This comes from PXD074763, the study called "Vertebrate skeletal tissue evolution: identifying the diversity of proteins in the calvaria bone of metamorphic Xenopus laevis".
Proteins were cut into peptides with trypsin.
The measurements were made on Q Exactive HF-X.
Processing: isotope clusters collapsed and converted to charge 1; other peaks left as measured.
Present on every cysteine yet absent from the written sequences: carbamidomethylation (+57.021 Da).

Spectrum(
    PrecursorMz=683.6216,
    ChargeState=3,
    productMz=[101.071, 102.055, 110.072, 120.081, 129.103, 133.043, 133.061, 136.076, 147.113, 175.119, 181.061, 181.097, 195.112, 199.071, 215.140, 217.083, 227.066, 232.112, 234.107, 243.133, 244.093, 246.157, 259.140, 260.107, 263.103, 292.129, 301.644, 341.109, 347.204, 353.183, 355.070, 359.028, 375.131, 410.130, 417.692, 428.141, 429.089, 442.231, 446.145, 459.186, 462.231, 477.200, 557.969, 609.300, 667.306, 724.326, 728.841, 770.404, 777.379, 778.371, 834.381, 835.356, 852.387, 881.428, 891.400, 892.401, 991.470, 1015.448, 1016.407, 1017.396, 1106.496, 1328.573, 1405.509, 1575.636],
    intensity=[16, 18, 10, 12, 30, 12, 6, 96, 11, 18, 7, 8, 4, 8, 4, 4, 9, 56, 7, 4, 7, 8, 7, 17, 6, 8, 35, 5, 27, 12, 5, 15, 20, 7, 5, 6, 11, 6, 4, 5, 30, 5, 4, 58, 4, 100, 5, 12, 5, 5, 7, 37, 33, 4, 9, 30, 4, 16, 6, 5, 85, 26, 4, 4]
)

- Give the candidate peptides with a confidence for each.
  - EDNSM(+15.99)KPSEYQDFDATR (confidence 99%)

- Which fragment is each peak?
  175.119 = y1 | 347.204 = y3 | 462.231 = y4 | 609.300 = y5 | 724.326 = y6 | 852.387 = y7 | 1015.448 = y8 | 1328.573 = y11 | 728.841 = y12²⁺ | 259.140 = y2-NH3 | 834.381 = y7-H2O | 835.356 = y7-NH3 | 417.692 = y7-H2O²⁺ | 227.066 = b2-H2O | 341.109 = b3-H2O | 428.141 = b4-H2O | 1016.407 = b9-H2O | 102.055 = a1 | 217.083 = a2 | 244.093 = int QD | 263.103 = int DF | 292.129 = int YQ | 442.231 = int KPSE | 477.200 = int PSEY | 101.071 = imm(Q) | 120.081 = imm(F) | 136.076 = imm(Y)

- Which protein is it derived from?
  Chromogranin-A (Q566G8), residues 294 to 310; it is shared, with other genes numbering 2.

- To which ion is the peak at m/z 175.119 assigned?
  mz=175.119; ion=y1; description=the last residue (R), charge 1+